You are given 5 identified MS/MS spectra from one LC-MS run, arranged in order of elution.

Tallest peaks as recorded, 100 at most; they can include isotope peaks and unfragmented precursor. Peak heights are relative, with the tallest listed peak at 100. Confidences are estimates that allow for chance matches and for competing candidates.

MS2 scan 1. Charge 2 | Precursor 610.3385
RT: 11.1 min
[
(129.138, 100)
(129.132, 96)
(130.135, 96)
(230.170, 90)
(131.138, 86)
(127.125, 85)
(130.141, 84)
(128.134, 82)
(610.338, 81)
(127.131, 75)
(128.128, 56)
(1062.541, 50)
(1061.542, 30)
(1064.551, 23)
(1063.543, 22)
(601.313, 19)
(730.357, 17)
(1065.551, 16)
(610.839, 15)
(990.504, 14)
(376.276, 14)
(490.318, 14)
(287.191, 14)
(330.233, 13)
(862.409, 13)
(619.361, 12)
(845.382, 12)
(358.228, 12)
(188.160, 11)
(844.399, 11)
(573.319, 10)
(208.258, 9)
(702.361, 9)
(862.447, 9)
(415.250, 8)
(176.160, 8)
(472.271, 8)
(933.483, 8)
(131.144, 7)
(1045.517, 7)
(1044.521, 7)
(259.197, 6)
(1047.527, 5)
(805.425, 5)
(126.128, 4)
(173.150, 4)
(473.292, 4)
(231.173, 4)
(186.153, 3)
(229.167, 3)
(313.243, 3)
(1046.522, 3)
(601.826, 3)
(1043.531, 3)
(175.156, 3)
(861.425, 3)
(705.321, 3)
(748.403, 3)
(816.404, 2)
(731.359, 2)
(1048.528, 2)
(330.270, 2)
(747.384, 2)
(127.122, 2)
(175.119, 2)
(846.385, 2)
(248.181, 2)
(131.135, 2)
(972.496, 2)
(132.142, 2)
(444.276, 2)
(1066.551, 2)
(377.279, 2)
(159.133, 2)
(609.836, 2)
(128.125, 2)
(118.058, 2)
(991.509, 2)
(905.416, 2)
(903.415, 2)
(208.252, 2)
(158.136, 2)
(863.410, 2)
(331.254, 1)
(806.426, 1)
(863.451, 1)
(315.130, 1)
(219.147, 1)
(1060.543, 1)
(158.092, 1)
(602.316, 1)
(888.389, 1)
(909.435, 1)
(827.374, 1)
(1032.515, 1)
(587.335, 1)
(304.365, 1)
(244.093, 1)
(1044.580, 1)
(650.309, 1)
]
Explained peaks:
* 376.276 = y1 +K[TMT6plex]
* 490.318 = y2 +N
* 619.361 = y3 +E
* 748.403 = y4 +E
* 805.425 = y5 +G
* 862.447 = y6 +G
* 933.483 = y7 +A
* 287.191 = b1 +[TMT6plex]-G
* 358.228 = b2 +A
* 415.250 = b3 +G
* 472.271 = b4 +G
* 601.313 = b5 +E
* 730.357 = b6 +E
* 844.399 = b7 +N
* 473.292 = y2-NH3
* 827.374 = b7-NH3
* 259.197 = a1
* 330.233 = a2
* 444.276 = a4
* 573.319 = a5
* 702.361 = a6
* 816.404 = a7
* 601.826 = prec-NH3 2+
* 610.338 = prec 2+
* 244.093 = GGE internal
* 315.130 = AGGE internal
* 230.170 = tag ion
* 126.128 = reporter ion
* 127.122 = reporter ion
* 127.125 = reporter ion
* 127.131 = reporter ion
* 128.125 = reporter ion
* 128.128 = reporter ion
* 128.134 = reporter ion
* 129.132 = reporter ion
* 129.138 = reporter ion
* 130.135 = reporter ion
* 130.141 = reporter ion
* 131.135 = reporter ion
* 131.138 = reporter ion
* 131.144 = reporter ion
* 132.142 = reporter ion 13C
* 231.173 = tag ion 13C
* 377.279 = y1 13C
* 602.316 = b5 13C
* 610.839 = prec 2+ 13C
* 731.359 = b6 13C
* 806.426 = y5 13C
* 863.451 = y6 13C
Putative IDs:
1. [TMT6plex]-GAGGEENK[TMT6plex]: secure
Calculated mass: 1218.6610 Da
Cleavages seen: 7 of 7
Protein's organism: Homo sapiens

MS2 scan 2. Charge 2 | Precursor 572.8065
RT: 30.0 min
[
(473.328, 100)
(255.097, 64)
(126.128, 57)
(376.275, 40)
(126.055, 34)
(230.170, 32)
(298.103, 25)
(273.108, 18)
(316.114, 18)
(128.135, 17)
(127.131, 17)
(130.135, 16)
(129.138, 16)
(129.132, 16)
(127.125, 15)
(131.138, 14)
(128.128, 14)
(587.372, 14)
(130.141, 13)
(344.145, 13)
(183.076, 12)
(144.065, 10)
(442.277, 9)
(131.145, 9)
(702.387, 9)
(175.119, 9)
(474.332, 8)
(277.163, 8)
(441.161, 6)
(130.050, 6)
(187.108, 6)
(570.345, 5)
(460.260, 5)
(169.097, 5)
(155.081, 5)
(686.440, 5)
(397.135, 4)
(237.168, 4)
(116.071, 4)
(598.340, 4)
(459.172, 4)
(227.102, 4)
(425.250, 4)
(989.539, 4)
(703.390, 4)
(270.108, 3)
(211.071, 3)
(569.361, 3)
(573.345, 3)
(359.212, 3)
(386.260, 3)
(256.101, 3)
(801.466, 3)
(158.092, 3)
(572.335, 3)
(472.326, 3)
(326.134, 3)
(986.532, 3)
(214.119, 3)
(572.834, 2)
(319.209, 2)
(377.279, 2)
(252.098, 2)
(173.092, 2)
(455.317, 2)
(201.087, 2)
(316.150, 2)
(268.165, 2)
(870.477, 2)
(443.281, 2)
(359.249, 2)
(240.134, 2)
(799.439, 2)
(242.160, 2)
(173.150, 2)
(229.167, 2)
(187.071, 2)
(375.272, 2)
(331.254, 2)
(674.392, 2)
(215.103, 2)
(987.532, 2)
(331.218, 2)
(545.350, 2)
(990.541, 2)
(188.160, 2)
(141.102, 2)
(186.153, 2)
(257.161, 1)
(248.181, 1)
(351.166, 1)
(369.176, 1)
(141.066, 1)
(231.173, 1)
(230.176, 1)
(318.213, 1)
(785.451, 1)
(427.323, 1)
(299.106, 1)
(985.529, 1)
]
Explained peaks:
* 376.275 = y1 +K[TMT6plex]
* 473.328 = y2 +P
* 587.372 = y3 +N
* 686.440 = y4 +V
* 801.466 = y5 +D
* 144.065 = b1 +[Acetyl]-T
* 273.108 = b2 +E
* 344.145 = b3 +A
* 459.172 = b4 +D
* 359.249 = y1-NH3
* 455.317 = y2-H2O
* 569.361 = y3-H2O
* 570.345 = y3-NH3
* 255.097 = b2-H2O
* 326.134 = b3-H2O
* 441.161 = b4-H2O
* 116.071 = a1
* 316.150 = a3
* 173.092 = EA-CO internal
* 183.076 = EA-H2O internal
* 187.071 = AD internal
* 187.108 = DV-CO internal
* 201.087 = EA internal
* 214.119 = VN internal
* 215.103 = DV internal
* 298.103 = EAD-H2O internal
* 316.114 = EAD internal
* 230.170 = tag ion
* 126.128 = reporter ion
* 127.125 = reporter ion
* 127.131 = reporter ion
* 128.128 = reporter ion
* 128.135 = reporter ion
* 129.132 = reporter ion
* 129.138 = reporter ion
* 130.135 = reporter ion
* 130.141 = reporter ion
* 131.138 = reporter ion
* 131.145 = reporter ion
* 231.173 = tag ion 13C
* 256.101 = b2-H2O 13C
* 299.106 = EAD-H2O internal 13C
* 377.279 = y1 13C
* 474.332 = y2 13C
Putative IDs:
1. [Acetyl]-TEADVNPK[TMT6plex]: secure
Calculated mass: 1143.5975 Da
Cleavages seen: 7 of 7
Protein's organism: Homo sapiens

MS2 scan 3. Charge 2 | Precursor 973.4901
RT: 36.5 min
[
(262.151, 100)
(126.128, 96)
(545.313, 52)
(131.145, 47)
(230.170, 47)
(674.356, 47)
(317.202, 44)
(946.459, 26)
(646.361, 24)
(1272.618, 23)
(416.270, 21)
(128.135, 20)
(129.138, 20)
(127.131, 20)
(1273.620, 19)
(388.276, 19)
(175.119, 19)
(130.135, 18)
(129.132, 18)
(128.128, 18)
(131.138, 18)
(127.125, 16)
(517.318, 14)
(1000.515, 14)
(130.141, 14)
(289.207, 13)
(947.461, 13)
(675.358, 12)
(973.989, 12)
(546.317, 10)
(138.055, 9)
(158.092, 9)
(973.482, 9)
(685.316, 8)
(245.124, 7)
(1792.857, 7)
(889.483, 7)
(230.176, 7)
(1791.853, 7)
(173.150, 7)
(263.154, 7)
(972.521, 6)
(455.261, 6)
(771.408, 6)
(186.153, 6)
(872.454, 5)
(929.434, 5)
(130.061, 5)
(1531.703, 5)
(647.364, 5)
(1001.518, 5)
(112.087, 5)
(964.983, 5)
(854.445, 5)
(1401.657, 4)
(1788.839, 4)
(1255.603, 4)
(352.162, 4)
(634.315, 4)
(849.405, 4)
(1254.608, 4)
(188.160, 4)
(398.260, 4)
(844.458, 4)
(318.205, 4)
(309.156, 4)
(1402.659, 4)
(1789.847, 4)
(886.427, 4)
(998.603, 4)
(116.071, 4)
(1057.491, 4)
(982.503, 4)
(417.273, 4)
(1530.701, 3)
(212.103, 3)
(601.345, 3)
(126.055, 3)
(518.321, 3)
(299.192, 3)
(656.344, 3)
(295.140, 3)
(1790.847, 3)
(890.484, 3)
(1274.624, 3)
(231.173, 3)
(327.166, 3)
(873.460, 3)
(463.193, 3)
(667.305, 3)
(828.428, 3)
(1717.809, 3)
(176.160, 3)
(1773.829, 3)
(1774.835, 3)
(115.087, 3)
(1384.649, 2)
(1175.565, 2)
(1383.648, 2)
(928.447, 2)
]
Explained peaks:
* 175.119 = y1 +R
* 262.151 = y2 +S
* 634.315 = y6
* 849.405 = y9 +GGT
* 946.459 = y10 +P
* 1175.565 = y12 +TQ
* 1272.618 = y13 +P
* 1401.657 = y14 +E
* 1530.701 = y15 +E
* 317.202 = b1 +[TMT6plex]-S
* 416.270 = b2 +V
* 545.313 = b3 +E
* 674.356 = b4 +E
* 771.408 = b5 +P
* 872.454 = b6 +T
* 1000.515 = b7 +Q
* 158.092 = y1-NH3
* 245.124 = y2-NH3
* 928.447 = y10-H2O
* 929.434 = y10-NH3
* 1057.491 = y11-NH3
* 1254.608 = y13-H2O
* 1383.648 = y14-H2O
* 398.260 = b2-H2O
* 656.344 = b4-H2O
* 854.445 = b6-H2O
* 982.503 = b7-H2O
* 289.207 = a1
* 388.276 = a2
* 517.318 = a3
* 646.361 = a4
* 844.458 = a6
* 972.521 = a7
* 973.482 = prec 2+
* 212.103 = PGG internal
* 309.156 = PTQ-H2O internal
* 327.166 = PTQ internal
* 112.087 = imm R-NH3
* 230.170 = tag ion
* 126.128 = reporter ion
* 127.125 = reporter ion
* 127.131 = reporter ion
* 128.128 = reporter ion
* 128.135 = reporter ion
* 129.132 = reporter ion
* 129.138 = reporter ion
* 130.135 = reporter ion
* 130.141 = reporter ion
* 131.138 = reporter ion
* 131.145 = reporter ion
* 231.173 = tag ion 13C
* 263.154 = y2 13C
* 318.205 = b1 13C
* 417.273 = b2 13C
* 518.321 = a3 13C
* 546.317 = b3 13C
* 647.364 = a4 13C
* 675.358 = b4 13C
* 873.460 = b6 13C
* 947.461 = y10 13C
* 973.989 = prec 2+ 13C
* 1001.518 = b7 13C
* 1255.603 = y13-H2O 13C
* 1273.620 = y13 13C
* 1274.624 = y13 13C2
* 1384.649 = y14-H2O 13C
* 1402.659 = y14 13C
* 1531.703 = y15 13C
Putative IDs:
1. [TMT6plex]-SVEEPTQPGGTGLSDSR: secure
Calculated mass: 1944.9592 Da
Cleavages seen: 11 of 16
Protein's organism: Homo sapiens

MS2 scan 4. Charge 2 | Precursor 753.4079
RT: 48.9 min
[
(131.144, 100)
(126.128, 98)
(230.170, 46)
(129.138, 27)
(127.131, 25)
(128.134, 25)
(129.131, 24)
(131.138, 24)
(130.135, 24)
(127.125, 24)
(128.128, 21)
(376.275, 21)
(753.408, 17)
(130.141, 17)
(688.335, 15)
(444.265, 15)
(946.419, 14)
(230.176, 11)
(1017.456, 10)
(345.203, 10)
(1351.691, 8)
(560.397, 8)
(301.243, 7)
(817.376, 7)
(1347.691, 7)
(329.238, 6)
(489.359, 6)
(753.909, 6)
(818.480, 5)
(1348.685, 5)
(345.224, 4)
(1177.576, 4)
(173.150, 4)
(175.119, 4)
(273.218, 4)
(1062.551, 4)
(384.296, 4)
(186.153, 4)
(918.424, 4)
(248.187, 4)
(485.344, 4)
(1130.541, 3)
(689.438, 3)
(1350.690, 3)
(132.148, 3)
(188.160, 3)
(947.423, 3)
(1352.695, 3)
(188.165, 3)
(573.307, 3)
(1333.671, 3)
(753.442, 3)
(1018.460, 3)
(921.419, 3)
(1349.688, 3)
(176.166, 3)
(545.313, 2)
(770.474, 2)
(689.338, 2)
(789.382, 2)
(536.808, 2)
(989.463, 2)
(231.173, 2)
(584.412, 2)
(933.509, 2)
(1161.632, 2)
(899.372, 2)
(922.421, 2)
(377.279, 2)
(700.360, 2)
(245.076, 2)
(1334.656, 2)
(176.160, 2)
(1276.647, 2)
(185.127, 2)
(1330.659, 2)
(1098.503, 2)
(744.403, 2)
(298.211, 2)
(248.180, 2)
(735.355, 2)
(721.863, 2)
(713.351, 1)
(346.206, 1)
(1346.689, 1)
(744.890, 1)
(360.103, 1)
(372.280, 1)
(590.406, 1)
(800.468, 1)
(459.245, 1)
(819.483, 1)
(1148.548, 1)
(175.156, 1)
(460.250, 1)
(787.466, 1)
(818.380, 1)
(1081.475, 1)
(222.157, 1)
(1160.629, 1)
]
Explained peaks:
* 376.275 = y1 +K[TMT6plex]
* 489.359 = y2 +L
* 560.397 = y3 +A
* 689.438 = y4 +E
* 345.224 = y4 2+
* 818.480 = y5 +E
* 933.509 = y6 +D
* 1062.551 = y7 +E
* 1177.576 = y8 +D
* 329.238 = b1 +[TMT6plex]-V
* 444.265 = b2 +D
* 573.307 = b3 +E
* 688.335 = b4 +D
* 817.376 = b5 +E
* 946.419 = b6 +E
* 1017.456 = b7 +A
* 1130.541 = b8 +L
* 800.468 = y5-H2O
* 301.243 = a1
* 545.313 = a3
* 789.382 = a5
* 918.424 = a6
* 989.463 = a7
* 744.403 = prec-H2O 2+
* 744.890 = prec-NH3 2+
* 753.408 = prec 2+
* 185.127 = AL internal
* 245.076 = DE internal
* 360.103 = DED internal
* 230.170 = tag ion
* 126.128 = reporter ion
* 127.125 = reporter ion
* 127.131 = reporter ion
* 128.128 = reporter ion
* 128.134 = reporter ion
* 129.131 = reporter ion
* 129.138 = reporter ion
* 130.135 = reporter ion
* 130.141 = reporter ion
* 131.138 = reporter ion
* 131.144 = reporter ion
* 132.148 = reporter ion 13C
* 231.173 = tag ion 13C
* 377.279 = y1 13C
* 689.338 = b4 13C
* 753.909 = prec 2+ 13C
* 818.380 = b5 13C
* 819.483 = y5 13C
* 947.423 = b6 13C
* 1018.460 = b7 13C
Putative IDs:
1. [TMT6plex]-VDEDEEALK[TMT6plex]: secure
Calculated mass: 1504.8026 Da
Cleavages seen: 8 of 8
Protein's organism: Homo sapiens

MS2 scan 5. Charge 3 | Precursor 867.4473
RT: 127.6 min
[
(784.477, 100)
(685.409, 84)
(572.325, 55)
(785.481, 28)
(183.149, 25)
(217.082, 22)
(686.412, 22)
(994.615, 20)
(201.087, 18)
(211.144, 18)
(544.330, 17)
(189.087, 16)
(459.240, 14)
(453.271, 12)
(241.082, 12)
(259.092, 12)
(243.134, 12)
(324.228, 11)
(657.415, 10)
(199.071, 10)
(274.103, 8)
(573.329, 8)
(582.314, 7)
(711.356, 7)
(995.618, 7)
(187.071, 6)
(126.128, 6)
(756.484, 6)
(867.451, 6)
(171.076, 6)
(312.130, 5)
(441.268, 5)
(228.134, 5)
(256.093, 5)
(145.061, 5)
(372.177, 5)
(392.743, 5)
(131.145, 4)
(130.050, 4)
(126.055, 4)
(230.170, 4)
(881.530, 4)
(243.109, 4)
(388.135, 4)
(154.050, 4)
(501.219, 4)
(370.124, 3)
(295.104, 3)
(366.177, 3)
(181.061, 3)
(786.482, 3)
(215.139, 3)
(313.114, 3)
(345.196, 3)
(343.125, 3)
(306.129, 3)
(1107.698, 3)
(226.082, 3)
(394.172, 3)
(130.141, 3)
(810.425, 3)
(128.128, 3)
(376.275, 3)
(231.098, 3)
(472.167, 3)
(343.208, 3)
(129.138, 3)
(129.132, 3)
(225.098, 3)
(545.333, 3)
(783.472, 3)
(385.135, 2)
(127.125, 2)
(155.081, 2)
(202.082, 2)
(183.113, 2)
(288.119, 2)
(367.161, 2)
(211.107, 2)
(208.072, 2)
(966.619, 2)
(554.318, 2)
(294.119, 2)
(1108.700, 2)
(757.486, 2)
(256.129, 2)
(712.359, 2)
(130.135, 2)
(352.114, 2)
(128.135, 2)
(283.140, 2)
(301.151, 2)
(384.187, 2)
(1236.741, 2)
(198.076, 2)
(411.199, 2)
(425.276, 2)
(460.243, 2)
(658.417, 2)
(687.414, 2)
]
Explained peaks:
* 306.129 = y3 +SEA
* 345.196 = b1 +[TMT6plex]-D
* 459.240 = b2 +N
* 572.325 = b3 +L
* 685.409 = b4 +I
* 784.477 = b5 +V
* 881.530 = b6 +P
* 994.615 = b7 +I
* 1107.698 = b8 +L
* 1236.741 = b9 +E
* 201.087 = y2-H2O
* 288.119 = y3-H2O
* 554.318 = b3-H2O
* 544.330 = a3
* 657.415 = a4
* 756.484 = a5
* 966.619 = a7
* 145.061 = SG internal
* 183.149 = PI-CO internal
* 187.071 = GE internal
* 189.087 = ES-CO internal
* 199.071 = ES-H2O internal
* 202.082 = NS internal
* 211.144 = PI internal
* 215.139 = LE-CO internal
* 217.082 = ES internal
* 228.134 = NL internal
* 231.098 = EE-CO internal
* 241.082 = EE-H2O internal
* 243.109 = QN internal
* 243.134 = LE internal
* 256.093 = SGE-H2O internal
* 259.092 = EE internal
* 274.103 = SGE internal
* 283.140 = NSV-H2O internal
* 301.151 = NSV internal
* 324.228 = PIL internal
* 370.124 = EEE-H2O internal
* 372.177 = LEE internal
* 388.135 = EEE internal
* 453.271 = PILE internal
* 501.219 = LEEE internal
* 582.314 = PILEE internal
* 711.356 = PILEEE internal
* 230.170 = tag ion
* 126.128 = reporter ion
* 127.125 = reporter ion
* 128.128 = reporter ion
* 128.135 = reporter ion
* 129.132 = reporter ion
* 129.138 = reporter ion
* 130.135 = reporter ion
* 130.141 = reporter ion
* 131.145 = reporter ion
* 460.243 = b2 13C
* 545.333 = a3 13C
* 573.329 = b3 13C
* 658.417 = a4 13C
* 686.412 = b4 13C
* 687.414 = b4 13C2
* 712.359 = PILEEE internal 13C
* 757.486 = a5 13C
* 785.481 = b5 13C
* 786.482 = b5 13C2
* 995.618 = b7 13C
* 1108.700 = b8 13C
Putative IDs:
1. [TMT6plex]-DNLIVPILEEEVQNSVSGESEA: secure
Calculated mass: 2599.3068 Da
Cleavages seen: 10 of 21
Protein's organism: Homo sapiens

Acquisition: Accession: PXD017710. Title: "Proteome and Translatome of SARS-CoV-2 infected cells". Source species: Homo sapiens. Sample conditions: run type: fraction series; material: cells; fraction: 1. Protease for the digest: trypsin. Spectra were recorded on Q Exactive HF using HCD fragmentation.